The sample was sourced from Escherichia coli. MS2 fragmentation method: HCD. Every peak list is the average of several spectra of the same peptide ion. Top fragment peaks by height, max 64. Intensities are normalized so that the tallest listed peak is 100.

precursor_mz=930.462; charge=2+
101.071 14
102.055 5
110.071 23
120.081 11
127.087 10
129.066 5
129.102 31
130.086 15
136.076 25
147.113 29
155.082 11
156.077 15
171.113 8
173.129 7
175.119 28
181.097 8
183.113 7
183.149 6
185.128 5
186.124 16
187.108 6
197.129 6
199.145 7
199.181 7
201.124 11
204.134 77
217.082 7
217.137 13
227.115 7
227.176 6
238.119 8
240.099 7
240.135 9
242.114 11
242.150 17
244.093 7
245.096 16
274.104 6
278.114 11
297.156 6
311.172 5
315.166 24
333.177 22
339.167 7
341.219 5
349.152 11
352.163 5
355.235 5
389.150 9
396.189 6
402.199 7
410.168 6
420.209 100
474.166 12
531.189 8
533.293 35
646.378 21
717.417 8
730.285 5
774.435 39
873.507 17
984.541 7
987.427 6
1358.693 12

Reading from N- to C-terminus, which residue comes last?
It is lysine (K).

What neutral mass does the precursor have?
Result 1858.909 Da; calc: (m/z − 1.00728) × 2.

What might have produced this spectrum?
LSGPM(+15.99)GGDQQVGALISEGK 0.99

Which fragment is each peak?
y4: 420.21
y2: 204.13
y8: 774.44
y5: 533.29
y1-18: 129.10
y1: 147.11
y3-18: 315.17
y3: 333.18
y6: 646.38
y9: 873.51
int. GAL: 242.15
y2-18: 186.12
int. PM(+15.99): 245.10
y1-17: 130.09
immonium Q: 101.07
y14: 1358.69
int. PM(+15.99)GGD: 474.17
int. SGP: 242.11
int. GP: 155.08
b2: 201.12
int. GP-28: 127.09
int. SGPM(+15.99): 389.15
b3-18: 240.14
y7: 717.42
a2: 173.13
b2-18: 183.11
y4-18: 402.20
int. SE: 217.08
y10-17: 984.54
int. LI-28: 199.18
int. DQ: 244.09
y2-17: 187.11
b10: 987.43
int. SEG: 274.10
int. LI: 227.18
int. VGAL: 341.22
int. GA: 129.07
immonium E: 102.06
int. GALI: 355.24
int. AL: 185.13

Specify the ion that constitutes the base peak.
That peak, m/z 420.209, is y4: the last 4 residues (SEGK), charge 1+.

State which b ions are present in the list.
b2 and b10.

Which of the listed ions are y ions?
y1, y2, y3, y4, y5, y6, y7, y8, y9 and y14.

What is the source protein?
Methylglyoxal synthase (mgsA, P0A731), residues 64 to 82.